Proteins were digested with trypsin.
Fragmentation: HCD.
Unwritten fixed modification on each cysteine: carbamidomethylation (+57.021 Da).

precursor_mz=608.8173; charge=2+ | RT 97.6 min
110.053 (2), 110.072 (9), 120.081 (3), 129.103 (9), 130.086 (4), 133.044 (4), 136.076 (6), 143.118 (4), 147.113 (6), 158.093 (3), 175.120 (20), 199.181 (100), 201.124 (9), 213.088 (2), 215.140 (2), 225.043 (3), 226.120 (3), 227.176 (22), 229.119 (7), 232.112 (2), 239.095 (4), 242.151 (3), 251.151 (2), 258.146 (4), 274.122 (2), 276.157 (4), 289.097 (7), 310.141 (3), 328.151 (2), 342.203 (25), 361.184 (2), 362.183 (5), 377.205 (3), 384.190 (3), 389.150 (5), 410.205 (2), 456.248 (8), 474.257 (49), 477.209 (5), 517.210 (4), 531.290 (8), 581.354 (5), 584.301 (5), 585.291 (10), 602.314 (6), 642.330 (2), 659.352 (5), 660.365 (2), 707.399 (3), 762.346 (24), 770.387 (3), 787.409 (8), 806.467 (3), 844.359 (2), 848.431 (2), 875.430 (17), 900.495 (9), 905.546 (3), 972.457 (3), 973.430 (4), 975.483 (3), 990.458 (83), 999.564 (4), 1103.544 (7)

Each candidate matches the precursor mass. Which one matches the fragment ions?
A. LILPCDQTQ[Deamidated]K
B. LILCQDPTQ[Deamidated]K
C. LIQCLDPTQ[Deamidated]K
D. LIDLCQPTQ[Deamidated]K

D, that is, LIDLCQPTQ[Deamidated]K. The b and y ion matches total 6 for A, 7 for B, 7 for C and 11 for D.

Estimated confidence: confident
Assignments:
129.103	y1-H2O
130.086	y1-NH3
133.044	immonium C(cam)
147.113	y1
199.181	a2
201.124	ID-CO internal
226.120	QP internal
227.176	b2
229.119	ID internal
258.146	y2-H2O
274.122	LC internal
276.157	y2
289.097	CQ internal
310.141	PTQ[Deamidated]-H2O internal
328.151	PTQ[Deamidated] internal
342.203	b3
377.205	y3
389.150	DLC internal
456.248	y4-H2O
474.257	y4
517.210	DLCQ internal
584.301	y5-H2O
585.291	y5-NH3
602.314	y5
762.346	y6
875.430	y7
972.457	y8-H2O
973.430	y8-NH3
990.458	y8
1103.544	y9